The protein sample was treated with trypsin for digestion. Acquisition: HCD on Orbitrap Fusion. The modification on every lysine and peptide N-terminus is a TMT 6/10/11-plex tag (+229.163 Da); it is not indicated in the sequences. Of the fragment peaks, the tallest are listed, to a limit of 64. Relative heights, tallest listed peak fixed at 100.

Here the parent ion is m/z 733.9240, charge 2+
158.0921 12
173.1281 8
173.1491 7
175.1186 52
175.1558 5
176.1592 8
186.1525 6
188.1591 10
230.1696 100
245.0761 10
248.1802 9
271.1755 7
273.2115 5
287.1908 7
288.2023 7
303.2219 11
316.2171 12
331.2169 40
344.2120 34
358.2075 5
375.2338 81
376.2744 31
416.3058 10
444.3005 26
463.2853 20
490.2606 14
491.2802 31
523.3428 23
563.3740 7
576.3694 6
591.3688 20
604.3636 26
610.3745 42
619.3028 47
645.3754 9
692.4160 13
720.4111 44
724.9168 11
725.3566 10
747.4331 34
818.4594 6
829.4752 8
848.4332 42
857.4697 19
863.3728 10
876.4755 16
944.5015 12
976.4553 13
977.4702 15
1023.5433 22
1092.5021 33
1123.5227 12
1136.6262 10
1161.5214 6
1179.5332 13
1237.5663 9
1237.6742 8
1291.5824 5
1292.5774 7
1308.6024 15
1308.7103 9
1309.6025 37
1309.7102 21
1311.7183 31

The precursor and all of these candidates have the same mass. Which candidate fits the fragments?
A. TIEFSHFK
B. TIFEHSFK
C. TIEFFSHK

Candidate B.

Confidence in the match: 0.99
Matched peaks: 376.2744 y1+, 523.3428 y2+, 610.3745 y3+, 747.4331 y4+, 876.4755 y5+, 1023.5433 y6+, 1136.6262 y7+, 331.2169 b1+, 444.3005 b2+, 591.3688 b3+, 720.4111 b4+, 857.4697 b5+, 944.5015 b6+, 303.2219 a1+, 416.3058 a2+, 563.3740 a3+, 692.4160 a4+, 829.4752 a5+, 724.9168 precursor-H2O++, 230.1696 cleaved tag